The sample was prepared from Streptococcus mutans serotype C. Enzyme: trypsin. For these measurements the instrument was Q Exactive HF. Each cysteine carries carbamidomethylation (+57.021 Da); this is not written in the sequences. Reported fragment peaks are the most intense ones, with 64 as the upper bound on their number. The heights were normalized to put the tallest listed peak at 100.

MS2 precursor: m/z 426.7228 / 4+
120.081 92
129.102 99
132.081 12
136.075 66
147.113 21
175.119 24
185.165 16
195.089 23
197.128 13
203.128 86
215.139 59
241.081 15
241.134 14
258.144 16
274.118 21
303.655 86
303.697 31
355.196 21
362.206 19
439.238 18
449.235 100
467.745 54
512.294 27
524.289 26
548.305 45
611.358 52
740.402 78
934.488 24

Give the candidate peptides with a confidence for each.
EELEGVIGHEVSHIR
How sure: confident

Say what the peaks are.
175.12 = y1, 241.08 = b2-H2O, 439.24 = y7(2+), 467.75 = y8(2+), 512.29 = y4, 524.29 = y9(2+), 611.36 = y5, 740.40 = y6, 934.49 = y8